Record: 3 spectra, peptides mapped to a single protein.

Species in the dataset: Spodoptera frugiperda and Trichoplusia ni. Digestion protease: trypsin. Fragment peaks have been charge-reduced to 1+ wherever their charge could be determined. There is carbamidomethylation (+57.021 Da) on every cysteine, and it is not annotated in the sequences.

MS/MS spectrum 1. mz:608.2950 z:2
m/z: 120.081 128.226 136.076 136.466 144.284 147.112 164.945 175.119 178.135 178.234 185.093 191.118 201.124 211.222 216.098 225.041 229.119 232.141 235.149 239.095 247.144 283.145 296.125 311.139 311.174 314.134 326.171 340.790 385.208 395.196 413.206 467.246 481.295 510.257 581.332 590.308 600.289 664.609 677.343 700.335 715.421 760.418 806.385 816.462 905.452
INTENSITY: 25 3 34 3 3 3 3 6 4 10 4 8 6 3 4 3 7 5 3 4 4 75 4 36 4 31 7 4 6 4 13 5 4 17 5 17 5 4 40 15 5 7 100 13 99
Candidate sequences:
#1 YFVESGAMGVR: 0.99
Peak identities:
  806.385 y(8)
  905.452 y(9)
  283.145 a(2)
  677.343 y(7)
  311.139 b(2)
  136.076 imm. Y
  120.081 imm. F
  590.308 y(6)
  229.119 VE internal
  201.124 VE-CO internal
  175.119 y(1)
  216.098 SGA internal
  247.144 FV internal

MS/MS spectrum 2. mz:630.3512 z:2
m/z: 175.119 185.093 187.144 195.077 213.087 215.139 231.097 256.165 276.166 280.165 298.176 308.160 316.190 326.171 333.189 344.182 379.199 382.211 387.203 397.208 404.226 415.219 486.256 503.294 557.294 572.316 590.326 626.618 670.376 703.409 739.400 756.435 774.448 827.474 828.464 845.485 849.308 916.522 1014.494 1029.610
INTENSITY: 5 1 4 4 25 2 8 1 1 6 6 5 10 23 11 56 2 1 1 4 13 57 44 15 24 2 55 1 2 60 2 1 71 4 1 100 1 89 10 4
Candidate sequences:
#1 (+42.01)-STLAAALSVAGTR: 0.99
Peak identities:
  845.485 y(9)
  916.522 y(10)
  774.448 y(8)
  703.409 y(7)
  415.219 b(4)
  344.182 b(3)
  590.326 y(6)
  486.256 b(5)
  213.087 b(2)-H2O
  557.294 b(6)
  326.171 b(3)-H2O
  503.294 y(5)
  404.226 y(4)
  333.189 y(3)
  316.190 a(3)
  231.097 b(2)
  175.119 y(1)
  1029.610 y(11)
  827.474 y(9)-H2O
  397.208 b(4)-H2O
  187.144 TL-CO internal
  670.376 b(7)
  572.316 y(6)-H2O
  215.139 TL internal
  739.400 b(8)-H2O
  756.435 y(8)-H2O
  276.166 y(2)
  256.165 LAA internal
  828.464 y(9)-NH3
  387.203 y(4)-NH3

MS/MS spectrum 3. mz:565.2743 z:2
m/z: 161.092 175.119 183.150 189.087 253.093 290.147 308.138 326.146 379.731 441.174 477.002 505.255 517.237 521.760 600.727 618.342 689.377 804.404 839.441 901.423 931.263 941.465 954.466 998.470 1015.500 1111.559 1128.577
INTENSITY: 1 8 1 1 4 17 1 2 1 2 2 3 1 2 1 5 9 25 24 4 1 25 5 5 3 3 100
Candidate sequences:
#1 STHDALCAVR: 0.99
Peak identities:
  941.465 y(8)
  804.404 y(7)
  689.377 y(6)
  175.119 y(1)
  618.342 y(5)
  505.255 y(4)
  326.146 b(3)
  441.174 b(4)
  521.760 y(9)²⁺
  161.092 a(2)
  308.138 b(3)-H2O
  189.087 b(2)

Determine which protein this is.
T-complex protein 1 subunit alpha (LOC113496858, A0A7E5VV65, Trichoplusia ni).

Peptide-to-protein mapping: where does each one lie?
STLAAALSVAGTR (2-14), YFVESGAMGVR (302-312), STHDALCAVR (394-403).

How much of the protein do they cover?
A total of 34 of 554 residues (6%).